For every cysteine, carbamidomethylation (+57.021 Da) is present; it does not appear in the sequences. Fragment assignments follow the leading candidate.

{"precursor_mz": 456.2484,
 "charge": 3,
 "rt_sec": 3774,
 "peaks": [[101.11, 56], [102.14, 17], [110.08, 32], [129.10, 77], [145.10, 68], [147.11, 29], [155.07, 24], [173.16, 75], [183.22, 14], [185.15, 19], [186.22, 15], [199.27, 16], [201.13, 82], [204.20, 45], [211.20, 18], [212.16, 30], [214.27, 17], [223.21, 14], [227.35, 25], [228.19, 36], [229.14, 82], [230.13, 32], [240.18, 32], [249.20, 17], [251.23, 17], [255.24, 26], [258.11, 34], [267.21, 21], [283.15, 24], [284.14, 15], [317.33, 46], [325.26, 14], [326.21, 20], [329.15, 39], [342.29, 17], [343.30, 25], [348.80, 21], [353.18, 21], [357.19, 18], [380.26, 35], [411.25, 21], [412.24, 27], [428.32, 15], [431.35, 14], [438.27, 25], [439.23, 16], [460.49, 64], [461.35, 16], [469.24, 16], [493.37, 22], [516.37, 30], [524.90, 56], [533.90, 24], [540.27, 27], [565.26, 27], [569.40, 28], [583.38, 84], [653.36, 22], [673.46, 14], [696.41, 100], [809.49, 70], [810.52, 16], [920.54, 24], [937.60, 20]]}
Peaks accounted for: 147.11 y1; 204.20 y2; 317.33 y3; 583.38 y5; 696.41 y6; 348.80 y6^2; 809.49 y7; 937.60 y8; 469.24 y8^2; 533.90 y9^2; 569.40 y10^2; 380.26 y10^3; 129.10 b2; 920.54 y8-NH3; 212.16 b3-H2O; 283.15 b4-H2O; 412.24 b5-H2O; 540.27 b6-H2O; 653.36 b7-H2O; 101.11 a2; 110.08 immonium H; 810.52 y7+i
Sequence: GATAEQLLEHLGK
Probability correct: 0.99
Chemical formula: C59H99N17O20
Share of listed intensity explained: 42%
Bond coverage: 10 of 12
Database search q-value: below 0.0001
Precursor neutral mass: 1365.723 Da
Residues whose order the peaks leave open: G1-A2, E9-H10

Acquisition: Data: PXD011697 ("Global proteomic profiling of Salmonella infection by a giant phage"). Taxonomy: Salmonella phage SPN3US. enzyme=trypsin. MS instrument: Orbitrap Fusion Lumos. Fragment tolerance: 0.5 m/z.